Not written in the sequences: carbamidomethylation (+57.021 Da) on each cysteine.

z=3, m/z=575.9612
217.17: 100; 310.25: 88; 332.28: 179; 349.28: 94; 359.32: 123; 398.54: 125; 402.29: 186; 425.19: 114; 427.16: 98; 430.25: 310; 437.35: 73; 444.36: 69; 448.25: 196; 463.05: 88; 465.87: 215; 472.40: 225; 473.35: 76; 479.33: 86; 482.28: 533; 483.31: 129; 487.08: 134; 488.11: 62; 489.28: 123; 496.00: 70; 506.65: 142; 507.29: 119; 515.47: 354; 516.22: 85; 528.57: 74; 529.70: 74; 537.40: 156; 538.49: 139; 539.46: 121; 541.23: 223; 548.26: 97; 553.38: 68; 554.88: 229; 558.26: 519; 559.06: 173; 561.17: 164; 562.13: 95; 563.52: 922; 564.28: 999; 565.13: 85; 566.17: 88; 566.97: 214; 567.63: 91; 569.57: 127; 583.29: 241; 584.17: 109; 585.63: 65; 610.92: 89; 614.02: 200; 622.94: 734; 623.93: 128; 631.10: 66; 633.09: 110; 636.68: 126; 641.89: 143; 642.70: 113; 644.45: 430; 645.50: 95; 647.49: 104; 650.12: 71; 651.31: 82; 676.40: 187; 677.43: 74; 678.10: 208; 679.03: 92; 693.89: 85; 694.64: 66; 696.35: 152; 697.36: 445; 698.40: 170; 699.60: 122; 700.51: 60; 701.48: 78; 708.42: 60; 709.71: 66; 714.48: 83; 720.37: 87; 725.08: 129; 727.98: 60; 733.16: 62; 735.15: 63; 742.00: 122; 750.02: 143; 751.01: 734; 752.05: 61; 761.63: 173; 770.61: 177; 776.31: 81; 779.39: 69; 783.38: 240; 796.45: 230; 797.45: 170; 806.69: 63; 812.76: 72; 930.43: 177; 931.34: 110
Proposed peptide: QVTDPGVVFSLTGDYK
Confidence: almost certain
Modified residues: none | Calculated monoisotopic mass: 1724.8621 Da | Precursor mass error: -0.2 ppm | Backbone bonds with an ion: 11 of 15 | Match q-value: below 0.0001 | Order not fixed by the main ion series: Q1-V2, T3-D4, G6-V7, Y15-K16
Peak identities: [(563.52, "b11-H2O 2+"), (622.94, "b12 2+"), (482.28, "y4"), (697.36, "b7"), (515.47, "y9 2+"), (583.29, "y5"), (783.38, "y7"), (796.45, "b8"), (472.40, "b9 2+"), (541.23, "b5"), (465.87, "y8 2+"), (930.43, "y8"), (698.40, "b7 13C"), (696.35, "y6"), (750.02, "y14 2+"), (641.89, "y12 2+"), (483.31, "y4 13C"), (425.19, "y3"), (931.34, "y8 13C"), (584.17, "y5 13C"), (427.16, "b4-NH3"), (310.25, "y2"), (651.31, "b13 2+"), (444.36, "b4"), (779.39, "b8-NH3")]

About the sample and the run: Sample: Magallana gigas. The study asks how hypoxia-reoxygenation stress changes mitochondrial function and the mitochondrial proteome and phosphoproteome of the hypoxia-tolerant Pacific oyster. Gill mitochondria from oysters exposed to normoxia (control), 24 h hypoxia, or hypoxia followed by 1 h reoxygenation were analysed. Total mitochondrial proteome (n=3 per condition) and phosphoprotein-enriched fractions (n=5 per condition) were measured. The sample: material: gill mitochondria; extract: phosphoprotein-enriched mitochondrial proteins. Digestion of the proteins employed trypsin. Precursors were fragmented using CID. The fragment scans are low resolution (about ±0.5 m/z).